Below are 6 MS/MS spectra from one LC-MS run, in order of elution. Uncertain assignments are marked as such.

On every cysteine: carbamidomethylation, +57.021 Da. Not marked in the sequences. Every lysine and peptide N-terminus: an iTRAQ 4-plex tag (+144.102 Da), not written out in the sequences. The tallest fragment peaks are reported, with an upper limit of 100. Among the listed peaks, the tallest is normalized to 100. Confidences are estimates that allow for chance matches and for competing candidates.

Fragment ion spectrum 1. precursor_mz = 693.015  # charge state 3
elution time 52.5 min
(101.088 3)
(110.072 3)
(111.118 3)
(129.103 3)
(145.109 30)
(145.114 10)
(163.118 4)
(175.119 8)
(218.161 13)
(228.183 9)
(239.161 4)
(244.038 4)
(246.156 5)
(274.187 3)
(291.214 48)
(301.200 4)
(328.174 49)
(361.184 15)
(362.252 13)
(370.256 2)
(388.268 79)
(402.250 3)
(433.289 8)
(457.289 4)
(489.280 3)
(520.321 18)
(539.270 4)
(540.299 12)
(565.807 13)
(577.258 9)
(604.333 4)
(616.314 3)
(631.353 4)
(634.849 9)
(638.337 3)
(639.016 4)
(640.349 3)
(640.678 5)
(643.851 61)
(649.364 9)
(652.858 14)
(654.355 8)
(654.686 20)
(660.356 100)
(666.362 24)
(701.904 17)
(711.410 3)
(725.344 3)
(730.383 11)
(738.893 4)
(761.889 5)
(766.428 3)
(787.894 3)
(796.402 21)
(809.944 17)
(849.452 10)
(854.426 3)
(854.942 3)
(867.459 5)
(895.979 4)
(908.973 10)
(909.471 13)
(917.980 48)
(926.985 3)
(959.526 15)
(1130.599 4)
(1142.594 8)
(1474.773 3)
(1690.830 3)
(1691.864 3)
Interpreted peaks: 291.214 = y(1) | 388.268 = y(2) | 246.156 = b(1) | 361.184 = b(2) | 577.258 = b(4) | 849.452 = b(5) | 274.187 = y(1)-NH3 | 370.256 = y(2)-H2O | 457.289 = y(3)-H2O | 730.383 = y(6)-H3PO4 | 1130.599 = y(9)-H3PO4 | 565.807 = y(9)-H3PO4++ | 701.904 = y(10)-H3PO4++ | 766.428 = y(11)-H3PO4++ | 809.944 = y(12)-H3PO4++ | 867.459 = y(13)-H3PO4++ | 796.402 = b(12)-H3PO4++ | 218.161 = a(1) | 660.356 = p-H3PO4+++ | 489.280 = int SEK | 145.109 = tag ion
Sequence: TDSEKPFRGS(ph)Q(deam)SPK - 75%

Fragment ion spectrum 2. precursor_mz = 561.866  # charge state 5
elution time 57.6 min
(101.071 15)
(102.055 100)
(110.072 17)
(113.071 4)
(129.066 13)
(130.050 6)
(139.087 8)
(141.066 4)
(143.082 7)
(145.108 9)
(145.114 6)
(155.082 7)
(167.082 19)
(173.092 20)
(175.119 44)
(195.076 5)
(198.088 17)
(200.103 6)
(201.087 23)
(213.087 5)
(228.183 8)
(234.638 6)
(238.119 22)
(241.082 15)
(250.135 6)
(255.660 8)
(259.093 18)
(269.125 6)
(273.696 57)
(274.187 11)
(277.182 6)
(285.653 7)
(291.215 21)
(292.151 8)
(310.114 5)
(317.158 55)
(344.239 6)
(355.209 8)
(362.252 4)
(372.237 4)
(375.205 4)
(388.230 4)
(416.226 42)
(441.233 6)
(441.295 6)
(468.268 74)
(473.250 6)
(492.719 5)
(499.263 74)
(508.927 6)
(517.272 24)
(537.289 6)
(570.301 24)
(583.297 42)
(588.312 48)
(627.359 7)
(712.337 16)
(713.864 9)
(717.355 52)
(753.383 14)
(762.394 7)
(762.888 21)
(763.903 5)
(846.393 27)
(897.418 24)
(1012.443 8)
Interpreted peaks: 175.119 = y(1) | 274.187 = y(2) | 468.268 = y(4) | 234.638 = y(4)++ | 583.297 = y(5) | 292.151 = y(5)++ | 712.337 = y(6) | 238.119 = y(6)+++ | 897.418 = y(8) | 317.158 = b(2) | 416.226 = b(3) | 517.272 = b(4) | 588.312 = b(5) | 717.355 = b(6) | 846.393 = b(7) | 753.383 = y(13)-NH3++ | 499.263 = b(4)-H2O | 570.301 = b(5)-H2O | 388.230 = a(3) | 129.066 = int AG | 143.082 = int AA | 155.082 = int TA-H2O | 173.092 = int TA | 200.103 = int AAG | 201.087 = int AE | 241.082 = int EE-H2O | 259.093 = int EE | 310.114 = int N(deam)GH | 344.239 = int AK | 441.295 = int PAK | 101.071 = imm Q | 102.055 = imm E | 110.072 = imm H | 145.108 = tag ion
Sequence: GDVTAEEAAGAS(ph)PAKANGQEN(deam)GHVR - 90%

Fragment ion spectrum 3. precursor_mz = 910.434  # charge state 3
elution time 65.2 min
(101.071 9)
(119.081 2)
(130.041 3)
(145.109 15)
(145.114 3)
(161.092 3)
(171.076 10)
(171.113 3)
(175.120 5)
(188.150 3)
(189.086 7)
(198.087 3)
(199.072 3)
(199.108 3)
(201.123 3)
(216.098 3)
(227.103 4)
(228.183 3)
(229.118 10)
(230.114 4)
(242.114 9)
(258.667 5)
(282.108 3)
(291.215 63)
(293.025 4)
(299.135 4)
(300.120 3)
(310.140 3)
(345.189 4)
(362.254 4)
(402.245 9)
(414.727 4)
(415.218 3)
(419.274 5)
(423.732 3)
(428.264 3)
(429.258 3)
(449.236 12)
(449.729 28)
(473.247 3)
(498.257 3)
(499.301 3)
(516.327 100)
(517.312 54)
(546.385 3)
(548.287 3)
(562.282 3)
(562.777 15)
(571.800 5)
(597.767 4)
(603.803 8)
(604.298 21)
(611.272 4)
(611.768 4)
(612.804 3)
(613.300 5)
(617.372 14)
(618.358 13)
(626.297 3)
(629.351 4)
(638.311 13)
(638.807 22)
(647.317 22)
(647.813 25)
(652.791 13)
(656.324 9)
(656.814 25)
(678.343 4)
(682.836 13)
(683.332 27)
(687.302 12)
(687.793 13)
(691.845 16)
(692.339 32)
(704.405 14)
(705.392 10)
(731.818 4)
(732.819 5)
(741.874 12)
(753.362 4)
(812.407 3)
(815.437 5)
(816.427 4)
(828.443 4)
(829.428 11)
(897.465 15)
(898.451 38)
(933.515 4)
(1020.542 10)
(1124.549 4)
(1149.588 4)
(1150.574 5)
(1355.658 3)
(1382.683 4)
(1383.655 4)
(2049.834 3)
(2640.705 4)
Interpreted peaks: 291.215 = y(1) | 419.274 = y(2) | 516.327 = y(3) | 258.667 = y(3)++ | 617.372 = y(4) | 704.405 = y(5) | 933.515 = y(7) | 1020.542 = y(8) | 1149.588 = y(9) | 345.189 = b(2) | 473.247 = b(3) | 629.351 = b(4) | 829.428 = b(6) | 415.218 = b(6)++ | 611.768 = b(9)++ | 402.245 = y(2)-NH3 | 499.301 = y(3)-NH3 | 815.437 = y(6)-NH3 | 812.407 = b(6)-NH3 | 898.451 = b(7)-H3PO4 | 449.729 = b(7)-H3PO4++ | 498.257 = b(8)-H3PO4++ | 1124.549 = b(9)-H3PO4 | 562.777 = b(9)-H3PO4++ | 613.300 = b(10)-H3PO4++ | 656.814 = b(11)-H3PO4++ | 1383.655 = b(12)-H3PO4 | 692.339 = b(12)-H3PO4++ | 741.874 = b(13)-H3PO4++ | 188.150 = a(1) | 161.092 = int TS-CO | 171.076 = int TS-H2O | 171.113 = int AV | 189.086 = int TS | 198.087 = int QS-H2O | 199.108 = int TP | 201.123 = int VE-CO | 216.098 = int QS | 227.103 = int PE | 229.118 = int VE | 230.114 = int TQ | 101.071 = imm Q | 145.109 = tag ion
Sequence: AQ(deam)QRAES(ph)PETSAVESTQSTPQK - 85% / AQQ(deam)RAES(ph)PETSAVESTQSTPQK - 5%

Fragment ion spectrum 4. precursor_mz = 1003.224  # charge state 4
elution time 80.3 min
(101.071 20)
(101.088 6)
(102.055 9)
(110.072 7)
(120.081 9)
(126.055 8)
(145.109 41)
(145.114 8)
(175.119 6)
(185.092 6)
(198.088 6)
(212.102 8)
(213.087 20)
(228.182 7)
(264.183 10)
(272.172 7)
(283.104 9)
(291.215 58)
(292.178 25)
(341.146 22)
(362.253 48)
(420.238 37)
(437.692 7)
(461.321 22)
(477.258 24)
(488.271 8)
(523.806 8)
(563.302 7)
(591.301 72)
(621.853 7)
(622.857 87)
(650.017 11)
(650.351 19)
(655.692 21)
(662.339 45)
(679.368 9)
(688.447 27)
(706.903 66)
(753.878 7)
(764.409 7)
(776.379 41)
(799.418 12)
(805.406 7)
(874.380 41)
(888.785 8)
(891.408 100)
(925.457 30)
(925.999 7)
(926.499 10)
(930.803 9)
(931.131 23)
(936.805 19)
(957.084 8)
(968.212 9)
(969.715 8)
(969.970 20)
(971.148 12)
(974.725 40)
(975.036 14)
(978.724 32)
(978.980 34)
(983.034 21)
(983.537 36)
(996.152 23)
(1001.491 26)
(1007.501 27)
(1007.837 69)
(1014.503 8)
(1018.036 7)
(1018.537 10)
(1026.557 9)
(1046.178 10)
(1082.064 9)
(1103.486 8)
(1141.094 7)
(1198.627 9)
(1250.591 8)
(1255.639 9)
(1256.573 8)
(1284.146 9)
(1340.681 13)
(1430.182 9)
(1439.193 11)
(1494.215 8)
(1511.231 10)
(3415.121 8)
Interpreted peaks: 291.215 = y(1) | 362.253 = y(2) | 461.321 = y(3) | 688.447 = y(5) | 523.806 = y(8)++ | 622.857 = y(10)++ | 292.178 = b(1) | 420.238 = b(2) | 477.258 = b(3) | 591.301 = b(4) | 662.339 = b(5) | 776.379 = b(6) | 891.408 = b(7) | 1103.486 = b(9) | 706.903 = y(12)-H3PO4++ | 764.409 = y(13)-H3PO4++ | 983.034 = y(17)-H3PO4++ | 1026.557 = y(18)-H3PO4++ | 1340.681 = y(24)-H3PO4++ | 874.380 = b(7)-NH3 | 264.183 = a(1) | 563.302 = a(4) | 185.092 = int SP | 213.087 = int DP | 341.146 = int PDQ | 101.071 = imm Q | 120.081 = imm F | 145.109 = tag ion | 983.537 = y(17)-H3PO4++ M+1
Sequence: FQGNANDPDQNGNNTQSPPSRDVS(ph)PTSRDNLVAK as its M+1 isotope - 95%

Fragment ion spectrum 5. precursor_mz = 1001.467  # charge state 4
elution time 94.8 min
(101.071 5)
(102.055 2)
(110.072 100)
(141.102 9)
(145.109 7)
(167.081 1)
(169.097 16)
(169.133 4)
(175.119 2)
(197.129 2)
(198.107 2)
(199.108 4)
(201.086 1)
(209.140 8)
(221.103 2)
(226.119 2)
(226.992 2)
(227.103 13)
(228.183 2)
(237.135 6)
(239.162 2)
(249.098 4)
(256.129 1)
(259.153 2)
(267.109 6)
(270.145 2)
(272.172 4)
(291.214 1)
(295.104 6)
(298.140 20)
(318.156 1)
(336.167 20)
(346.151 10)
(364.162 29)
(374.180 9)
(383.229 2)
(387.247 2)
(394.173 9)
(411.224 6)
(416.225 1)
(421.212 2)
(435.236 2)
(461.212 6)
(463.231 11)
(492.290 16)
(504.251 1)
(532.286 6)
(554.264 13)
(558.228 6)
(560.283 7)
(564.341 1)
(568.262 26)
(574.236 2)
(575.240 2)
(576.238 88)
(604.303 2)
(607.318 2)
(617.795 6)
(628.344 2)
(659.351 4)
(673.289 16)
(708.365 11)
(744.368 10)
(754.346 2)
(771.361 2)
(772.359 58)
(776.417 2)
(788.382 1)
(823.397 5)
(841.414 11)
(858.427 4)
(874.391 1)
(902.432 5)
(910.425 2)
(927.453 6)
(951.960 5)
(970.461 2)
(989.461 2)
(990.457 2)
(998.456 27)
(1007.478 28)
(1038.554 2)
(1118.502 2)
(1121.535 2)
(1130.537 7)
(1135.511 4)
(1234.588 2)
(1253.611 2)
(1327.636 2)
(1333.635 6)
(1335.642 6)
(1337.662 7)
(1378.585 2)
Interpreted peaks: 492.290 = y(3) | 607.318 = y(4) | 708.365 = y(5) | 823.397 = y(6) | 910.425 = y(7) | 1007.478 = y(8) | 1333.635 = y(11) | 754.346 = y(17)+++ | 259.153 = b(1) | 374.180 = b(2) | 461.212 = b(3) | 576.238 = b(4) | 673.289 = b(5) | 772.359 = b(6) | 998.456 = b(8) | 1135.511 = b(9) | 568.262 = b(9)++ | 1234.588 = b(10) | 617.795 = b(10)++ | 989.461 = y(8)-H2O | 990.457 = y(8)-NH3 | 1130.537 = y(18)-H3PO4++ | 558.228 = b(4)-H2O | 744.368 = a(6) | 970.461 = a(8) | 141.102 = int PA-CO | 169.097 = int PA | 169.133 = int PV-CO | 197.129 = int PV | 199.108 = int PT | 201.086 = int AE | 209.140 = int HV-CO | 226.119 = int QP | 227.103 = int PE | 237.135 = int HV | 249.098 = int EH-H2O | 267.109 = int EH | 298.140 = int PAE | 346.151 = int PEH-H2O | 364.162 = int PEH | 387.247 = int KN | 411.224 = int PAEL | 463.231 = int VPEH | 560.283 = int PVPEH | 604.303 = int DTDK | 628.344 = int PEEK | 659.351 = int PVPEHV | 101.071 = imm Q | 102.055 = imm E | 110.072 = imm H | 145.109 = tag ion
Sequence: NDSDPVPEHVPAELPEEKTES(ph)PTQPSDTDKNS as its M+1 isotope - 85% / NDSDPVPEHVPAELPEEKT(ph)ESPTQPSDTDKNS as its M+1 isotope - 10%

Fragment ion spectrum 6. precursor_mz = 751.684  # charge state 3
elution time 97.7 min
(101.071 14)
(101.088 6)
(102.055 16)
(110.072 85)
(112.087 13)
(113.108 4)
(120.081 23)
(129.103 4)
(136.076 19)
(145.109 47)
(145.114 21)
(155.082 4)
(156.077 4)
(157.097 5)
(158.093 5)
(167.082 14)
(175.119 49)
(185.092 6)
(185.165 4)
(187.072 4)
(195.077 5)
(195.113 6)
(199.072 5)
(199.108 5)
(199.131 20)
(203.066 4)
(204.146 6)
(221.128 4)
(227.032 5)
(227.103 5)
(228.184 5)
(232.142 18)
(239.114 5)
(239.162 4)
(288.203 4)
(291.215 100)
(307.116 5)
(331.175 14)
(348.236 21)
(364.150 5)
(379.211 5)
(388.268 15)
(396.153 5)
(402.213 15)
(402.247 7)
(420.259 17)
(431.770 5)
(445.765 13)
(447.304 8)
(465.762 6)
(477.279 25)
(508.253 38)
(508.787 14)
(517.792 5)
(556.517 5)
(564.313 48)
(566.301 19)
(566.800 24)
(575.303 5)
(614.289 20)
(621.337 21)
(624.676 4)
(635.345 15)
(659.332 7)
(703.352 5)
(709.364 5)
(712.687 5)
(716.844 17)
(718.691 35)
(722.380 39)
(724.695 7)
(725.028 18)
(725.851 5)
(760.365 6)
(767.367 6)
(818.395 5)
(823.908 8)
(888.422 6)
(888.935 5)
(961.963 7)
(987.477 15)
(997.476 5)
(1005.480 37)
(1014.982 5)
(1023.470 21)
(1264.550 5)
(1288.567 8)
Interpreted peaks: 291.215 = y(1) | 420.259 = y(2) | 477.279 = y(3) | 564.313 = y(4) | 635.345 = y(5) | 722.380 = y(6) | 1023.470 = y(9) | 232.142 = b(1) | 379.211 = b(2) | 508.253 = b(3) | 621.337 = b(4) | 445.765 = b(6)++ | 402.247 = y(2)-H2O | 1264.550 = y(12)-H3PO4 | 767.367 = y(14)-H3PO4++ | 823.908 = y(15)-H3PO4++ | 961.963 = y(17)-H3PO4++ | 465.762 = b(7)-NH3++ | 508.787 = b(8)-H3PO4++ | 566.301 = b(9)-H3PO4++ | 659.332 = b(11)-H3PO4++ | 716.844 = b(12)-H3PO4++ | 760.365 = b(13)-H3PO4++ | 204.146 = a(1) | 718.691 = p-H3PO4+++ | 187.072 = int GE | 203.066 = int DS | 102.055 = imm E | 112.087 = imm R-NH3 | 120.081 = imm F | 145.109 = tag ion | 566.800 = b(9)-H3PO4++ M+1
Sequence: SFEILRGS(ph)DGEDSASGEK as its M+1 isotope - 99%

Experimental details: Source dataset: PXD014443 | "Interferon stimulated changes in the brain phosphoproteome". Source organism: Mus musculus. Sample conditions: material: primary astrocytes; extract: singly phosphorylated peptides; fraction: 2. Proteins were digested with trypsin. Data acquired on Q Exactive.